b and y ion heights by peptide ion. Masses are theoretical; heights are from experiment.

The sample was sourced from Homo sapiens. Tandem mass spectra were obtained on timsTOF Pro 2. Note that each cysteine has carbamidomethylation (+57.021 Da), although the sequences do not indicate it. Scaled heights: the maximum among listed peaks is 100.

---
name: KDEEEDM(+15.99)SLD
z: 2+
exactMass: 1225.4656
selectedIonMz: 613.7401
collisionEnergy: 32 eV
peaks:
  631.257: 100.0  # b5+
  746.284: 65.0  # b6+
  893.319: 76.0  # b7+
  980.351: 12.0  # b8+
  983.351: 100.0  # y8+

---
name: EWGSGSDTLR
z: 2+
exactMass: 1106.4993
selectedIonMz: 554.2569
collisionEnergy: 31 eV
peaks:
  288.203: 48.0  # y2+
  389.251: 43.0  # y3+
  460.183: 32.9  # b4+
  504.278: 42.7  # y4+
  591.310: 45.2  # y5+
  648.331: 100.0  # y6+
  735.363: 49.7  # y7+
  792.385: 98.3  # y8+
  978.464: 15.5  # y9+

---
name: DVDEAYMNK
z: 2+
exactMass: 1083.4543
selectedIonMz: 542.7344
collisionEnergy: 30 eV
peaks:
  261.156: 32.8  # y2+
  330.130: 20.5  # b3+
  392.196: 34.2  # y3+
  530.209: 45.8  # b5+
  555.260: 49.5  # y4+
  626.297: 63.4  # y5+
  755.339: 42.5  # y6+
  870.366: 100.0  # y7+

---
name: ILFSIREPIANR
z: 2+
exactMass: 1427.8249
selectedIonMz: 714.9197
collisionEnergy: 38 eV
peaks:
  570.336: 67.5  # y5+
  699.378: 99.1  # y6+
  730.461: 67.5  # b6+
  859.504: 73.7  # b7+
  1069.641: 100.0  # b9+
  1140.678: 74.6  # b10+
  1254.720: 21.9  # b11+

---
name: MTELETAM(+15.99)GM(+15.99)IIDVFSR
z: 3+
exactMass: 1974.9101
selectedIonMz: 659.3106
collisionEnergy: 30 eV
peaks:
  368.703: 100.0  # y6++
  409.219: 43.1  # y3+
  508.288: 81.2  # y4+
  604.265: 38.1  # b5+
  623.315: 78.2  # y5+
  686.834: 87.1  # y12++
  705.312: 55.4  # b6+
  736.399: 76.2  # y6+
  751.355: 71.3  # y13++
  807.897: 36.1  # y14++
  849.483: 48.5  # y7+
  922.942: 65.8  # y16++
  996.518: 33.1  # y8+
  1053.540: 22.3  # y9+
  1200.575: 74.2  # y10+
  1240.526: 29.7  # b11+
  1271.612: 56.4  # y11+

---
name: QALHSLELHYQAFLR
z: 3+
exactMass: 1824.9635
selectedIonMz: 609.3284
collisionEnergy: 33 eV
peaks:
  200.103: 35.6  # b2+
  288.203: 45.1  # y2+
  313.187: 41.9  # b3+
  435.271: 37.3  # y3+
  450.246: 20.4  # b4+
  467.748: 59.9  # y7++
  506.309: 97.6  # y4+
  515.277: 79.2  # b9++
  524.290: 39.1  # y8++
  588.812: 92.6  # y9++
  596.809: 54.2  # b10++
  634.367: 42.3  # y5+
  645.354: 49.3  # y10++
  660.838: 46.5  # b11++
  688.870: 100.0  # y11++
  696.357: 28.5  # b12++
  757.399: 41.2  # y12++
  779.405: 26.4  # b7+
  797.430: 71.8  # y6+
  813.941: 70.8  # y13++
  892.489: 62.7  # b8+
  934.489: 26.8  # y7+
  1047.573: 28.9  # y8+
  1176.616: 36.6  # y9+
  1289.700: 34.5  # y10+

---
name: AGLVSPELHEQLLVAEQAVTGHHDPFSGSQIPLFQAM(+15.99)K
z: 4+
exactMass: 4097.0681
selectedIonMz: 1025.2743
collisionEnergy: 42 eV
peaks:
  242.150: 100.0  # b3+
  425.728: 88.9  # y7++
  428.250: 49.1  # b5+
  637.841: 83.1  # b12++
  767.430: 100.0  # b8+
  783.903: 79.0  # y14++
  850.449: 91.2  # y7+
  963.533: 37.4  # y8+
  1043.563: 65.5  # b20++
  1057.510: 87.2  # y19++
  1142.563: 49.1  # y21++
  1178.624: 29.2  # y10+
  1209.132: 36.8  # b23++
  1271.113: 53.2  # y23++
  1322.677: 60.8  # y12+
  1504.249: 55.0  # b29++

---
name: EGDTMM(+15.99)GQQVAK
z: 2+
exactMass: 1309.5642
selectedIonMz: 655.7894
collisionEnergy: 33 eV
peaks:
  218.150: 90.7  # y2+
  317.218: 92.3  # y3+
  403.146: 83.1  # b4+
  573.336: 58.4  # y5+
  630.357: 63.9  # y6+
  681.222: 40.4  # b6+
  777.392: 100.0  # y7+
  866.302: 60.1  # b8+
  908.433: 55.8  # y8+
  994.360: 53.6  # b9+
  1009.481: 38.8  # y9+
  1093.429: 54.6  # b10+
  1124.507: 41.0  # y10+
  1164.466: 20.2  # b11+

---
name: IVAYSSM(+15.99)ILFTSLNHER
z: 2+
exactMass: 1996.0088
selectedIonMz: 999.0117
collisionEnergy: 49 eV
peaks:
  668.347: 58.0  # y5+
  755.379: 64.8  # y6+
  768.360: 71.6  # b7+
  881.444: 55.7  # b8+
  1003.496: 38.6  # y8+
  1116.580: 68.2  # y9+
  1141.596: 89.8  # b10+
  1242.644: 79.5  # b11+
  1550.763: 100.0  # y13+

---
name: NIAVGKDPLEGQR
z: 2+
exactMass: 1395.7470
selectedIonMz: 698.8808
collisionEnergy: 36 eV
peaks:
  299.171: 41.8  # b3+
  398.240: 27.3  # b4+
  455.261: 26.2  # b5+
  698.383: 15.0  # b7+
  699.378: 100.0  # y6+
  814.405: 31.8  # y7+
  942.500: 22.6  # y8+
  999.522: 12.0  # y9+
  1098.590: 25.3  # y10+
  1169.627: 22.0  # y11+

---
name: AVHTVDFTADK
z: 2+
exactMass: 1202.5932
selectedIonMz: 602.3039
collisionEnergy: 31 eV
peaks:
  308.172: 36.0  # b3+
  434.225: 84.1  # y4+
  581.293: 64.0  # y5+
  696.320: 100.0  # y6+
  770.383: 45.7  # b7+
  795.388: 58.5  # y7+
  871.431: 65.9  # b8+
  896.436: 70.1  # y8+
  1033.495: 34.2  # y9+
  1057.495: 44.5  # b10+

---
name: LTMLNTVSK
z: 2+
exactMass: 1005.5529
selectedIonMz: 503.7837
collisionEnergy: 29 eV
peaks:
  234.145: 39.2  # y2+
  333.213: 36.1  # y3+
  459.264: 27.5  # b4+
  548.304: 31.2  # y5+
  661.388: 40.1  # y6+
  674.354: 40.1  # b6+
  792.428: 100.0  # y7+
  893.476: 52.8  # y8+

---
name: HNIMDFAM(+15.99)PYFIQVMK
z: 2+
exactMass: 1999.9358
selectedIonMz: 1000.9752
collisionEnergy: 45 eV
peaks:
  496.234: 100.0  # b4+
  505.280: 58.8  # y4+
  611.261: 76.5  # b5+
  758.329: 21.3  # b6+
  765.433: 61.8  # y6+
  829.366: 64.0  # b7+
  976.402: 75.7  # b8+
  1025.549: 77.2  # y8+
  1172.584: 39.0  # y9+
  1243.621: 16.9  # y10+
  1390.690: 73.5  # y11+
  1496.670: 43.4  # b12+